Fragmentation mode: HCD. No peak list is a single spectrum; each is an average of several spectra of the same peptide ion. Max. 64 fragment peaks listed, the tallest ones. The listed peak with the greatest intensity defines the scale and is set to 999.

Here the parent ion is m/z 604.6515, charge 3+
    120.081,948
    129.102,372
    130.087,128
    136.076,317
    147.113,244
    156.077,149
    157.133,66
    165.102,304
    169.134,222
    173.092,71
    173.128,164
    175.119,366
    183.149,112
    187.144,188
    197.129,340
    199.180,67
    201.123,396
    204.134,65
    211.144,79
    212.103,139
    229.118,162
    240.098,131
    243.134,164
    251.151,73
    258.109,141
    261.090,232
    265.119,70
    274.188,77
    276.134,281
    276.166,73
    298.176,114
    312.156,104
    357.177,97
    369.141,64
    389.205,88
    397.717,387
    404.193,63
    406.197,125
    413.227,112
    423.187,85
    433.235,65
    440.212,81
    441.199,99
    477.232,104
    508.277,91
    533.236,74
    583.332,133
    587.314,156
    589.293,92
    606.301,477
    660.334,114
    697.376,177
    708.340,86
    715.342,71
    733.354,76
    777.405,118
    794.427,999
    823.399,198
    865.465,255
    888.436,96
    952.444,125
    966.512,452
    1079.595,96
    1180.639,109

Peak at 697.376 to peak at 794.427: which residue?
The interval measures 97.051 and matches proline (P), residue mass 97.053.

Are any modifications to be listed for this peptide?
No modification to report.

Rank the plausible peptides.
  FQQEVTITAPNGLHTR, probability 99%

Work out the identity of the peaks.
mz,ion
120.08,imm. F
173.09,int(TA)
173.13,int(VT-CO)
175.12,y_1
201.12,int(VT)
212.10,int(PN)
229.12,int(EV)
240.10,int(QE-H2O)
251.15,int(LH)
258.11,int(QE)
276.13,b_2
276.17,y_2
357.18,int(QEV)
389.21,y_7-NH3 2+
397.72,y_7 2+
404.19,b_3
413.23,y_3
433.24,y_8 2+
533.24,b_4
583.33,y_5
697.38,y_6
715.34,b_6-H2O
733.35,b_6
777.41,y_7-NH3
794.43,y_7
865.47,y_8
966.51,y_9
1079.60,y_10
1180.64,y_11

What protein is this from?
Phosphocarrier protein HPr (ptsH, P0AA04), residues 2 to 17.

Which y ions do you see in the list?
y1, y2, y3, y5, y6, y7, y8, y9, y10 and y11.

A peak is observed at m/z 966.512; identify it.
m/z 966.512 is identified as y_9, representing the last 9 residues (TAPNGLHTR), charge 1+.